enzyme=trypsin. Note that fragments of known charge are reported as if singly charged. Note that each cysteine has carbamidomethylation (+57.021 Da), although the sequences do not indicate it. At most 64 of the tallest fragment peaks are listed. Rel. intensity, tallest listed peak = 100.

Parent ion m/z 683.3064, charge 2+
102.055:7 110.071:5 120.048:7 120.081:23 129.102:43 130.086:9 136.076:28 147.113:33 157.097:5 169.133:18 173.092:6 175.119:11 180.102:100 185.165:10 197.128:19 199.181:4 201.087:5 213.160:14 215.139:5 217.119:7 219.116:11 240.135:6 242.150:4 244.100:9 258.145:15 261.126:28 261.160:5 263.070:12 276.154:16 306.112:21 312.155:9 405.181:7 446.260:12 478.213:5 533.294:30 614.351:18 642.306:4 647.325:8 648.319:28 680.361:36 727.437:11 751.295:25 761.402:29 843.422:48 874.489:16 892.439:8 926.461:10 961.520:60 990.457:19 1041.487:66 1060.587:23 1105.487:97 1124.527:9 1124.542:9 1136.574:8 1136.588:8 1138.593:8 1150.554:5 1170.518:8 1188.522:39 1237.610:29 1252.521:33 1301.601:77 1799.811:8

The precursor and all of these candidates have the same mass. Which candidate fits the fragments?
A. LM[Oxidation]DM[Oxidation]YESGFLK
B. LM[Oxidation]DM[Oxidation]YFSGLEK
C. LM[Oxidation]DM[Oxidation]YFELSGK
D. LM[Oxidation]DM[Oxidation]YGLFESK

B, namely LM[Oxidation]DM[Oxidation]YFSGLEK. In terms of matched b and y ions, the counts are 7 for A, 10 for B, 8 for C and 7 for D.

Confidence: confident
Peaks accounted for: 147.113 y1+, 276.154 y2+, 446.260 y4+, 533.294 y5+, 680.361 y6+, 843.422 y7+, 990.457 y8+, 1105.487 y9+, 1252.521 y10+, 261.126 b2+, 129.102 y1-H2O+, 130.086 y1-NH3+, 258.145 y2-H2O+, 926.461 y8-CH4SO+, 1041.487 y9-CH4SO+, 1188.522 y10-CH4SO+, 197.128 b2-CH4SO+, 312.155 b3-CH4SO+, 102.055 immonium E, 120.081 immonium F, 136.076 immonium Y